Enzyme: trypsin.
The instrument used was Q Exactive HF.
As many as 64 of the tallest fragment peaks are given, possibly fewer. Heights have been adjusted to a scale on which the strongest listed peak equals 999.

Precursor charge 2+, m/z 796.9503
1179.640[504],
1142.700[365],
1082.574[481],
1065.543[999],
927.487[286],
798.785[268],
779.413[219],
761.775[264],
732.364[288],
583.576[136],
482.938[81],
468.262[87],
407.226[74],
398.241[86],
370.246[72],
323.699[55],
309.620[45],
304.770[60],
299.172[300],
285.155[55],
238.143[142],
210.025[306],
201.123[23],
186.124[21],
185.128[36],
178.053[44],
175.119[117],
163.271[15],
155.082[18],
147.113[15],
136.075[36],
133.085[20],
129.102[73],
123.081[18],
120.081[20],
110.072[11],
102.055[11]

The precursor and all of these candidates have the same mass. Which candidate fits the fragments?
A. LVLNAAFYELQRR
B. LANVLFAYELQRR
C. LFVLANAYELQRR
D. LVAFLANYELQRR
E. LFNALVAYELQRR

Choose B, LANVLFAYELQRR. Matched b and y ions: 2 for A, 6 for B, 2 for C, 1 for D and 2 for E.

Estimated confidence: 99%
Assignments:
y8-NH3	1065.54
y8	1082.57
b3	299.17
y1	175.12
y7++	468.26
b4	398.24
a4	370.25
ANV internal	285.16
b2	185.13
immonium Y	136.08
immonium F	120.08
immonium E	102.06